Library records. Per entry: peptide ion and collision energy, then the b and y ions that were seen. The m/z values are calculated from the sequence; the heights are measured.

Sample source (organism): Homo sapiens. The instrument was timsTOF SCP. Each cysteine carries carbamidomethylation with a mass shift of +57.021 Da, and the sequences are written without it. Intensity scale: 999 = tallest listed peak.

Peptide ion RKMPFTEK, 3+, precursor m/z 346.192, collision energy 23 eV
[285.203, 482] = b2
[311.166, 800] = y5^2
[330.686, 999] = b5^2
[377.203, 244] = y3
[381.210, 619] = b6^2
[416.244, 482] = b3
[445.731, 789] = b7^2
[524.271, 397] = y4
[621.324, 375] = y5
[660.365, 403] = b5
[752.365, 369] = y6
[761.413, 340] = b6

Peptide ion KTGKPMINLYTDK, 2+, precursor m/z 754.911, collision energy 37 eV
[363.187, 653] = y3
[415.266, 435] = b4
[526.251, 701] = y4
[753.378, 419] = y6
[756.444, 604] = b7
[866.462, 644] = y7
[983.571, 999] = b9
[1094.555, 830] = y9

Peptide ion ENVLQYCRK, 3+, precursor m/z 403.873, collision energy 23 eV
[303.214, 280] = y2
[313.658, 732] = y4^2
[343.161, 226] = b3
[377.687, 999] = y5^2
[434.229, 869] = y6^2
[463.245, 459] = y3
[483.763, 445] = y7^2
[540.785, 390] = y8^2
[626.308, 698] = y4
[754.366, 404] = y5
[867.451, 376] = y6

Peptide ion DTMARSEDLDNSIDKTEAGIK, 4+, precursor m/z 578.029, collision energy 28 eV
[348.122, 405] = b3
[388.255, 356] = y4
[431.237, 999] = y8^2
[510.227, 529] = b9^2
[531.295, 551] = y10^2
[575.261, 778] = b5
[588.317, 464] = y11^2
[618.346, 335] = y6
[662.293, 540] = b6
[702.372, 578] = y13^2
[746.441, 443] = y7
[759.886, 832] = y14^2
[791.335, 389] = b7
[906.362, 205] = b8
[974.552, 275] = y9

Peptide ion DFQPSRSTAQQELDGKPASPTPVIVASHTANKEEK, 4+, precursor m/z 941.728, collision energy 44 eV
[391.161, 928] = b3
[557.778, 827] = y10^2
[718.373, 202] = y6
[731.347, 525] = b6
[761.915, 565] = y14^2
[819.421, 999] = y7
[943.456, 777] = b17^2
[956.480, 646] = y8
[988.526, 858] = y19^2
[1114.549, 444] = y10
[1213.617, 696] = y11
[1325.677, 585] = b25^2

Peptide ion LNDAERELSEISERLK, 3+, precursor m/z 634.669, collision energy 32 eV
[316.690, 530] = y5^2
[343.161, 423] = b3
[373.232, 683] = y6^2
[414.198, 377] = b4
[414.696, 601] = b7^2
[416.298, 469] = y3
[437.753, 729] = y7^2
[481.269, 449] = y8^2
[514.754, 285] = b9^2
[537.811, 500] = y9^2
[545.341, 627] = y4
[579.275, 464] = b10^2
[632.373, 999] = y5
[635.817, 622] = b11^2
[680.383, 443] = y11^2
[743.855, 504] = b13^2
[744.904, 545] = y12^2
[745.457, 336] = y6
[780.423, 387] = y13^2
[821.905, 479] = b14^2
[828.385, 153] = b7
[837.936, 637] = y14^2
[874.499, 301] = y7
[894.958, 540] = y15^2
[941.469, 454] = b8
[961.531, 285] = y8
[1028.501, 341] = b9
[1074.615, 280] = y9
[1157.543, 250] = b10
[1270.627, 173] = b11

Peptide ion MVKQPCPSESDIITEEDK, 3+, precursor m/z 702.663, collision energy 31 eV
[391.182, 56] = y3
[572.760, 535] = b10^2
[621.273, 484] = y5
[681.817, 449] = y12^2
[734.357, 515] = y6
[810.359, 999] = y14^2
[847.441, 367] = y7
[938.436, 540] = y16^2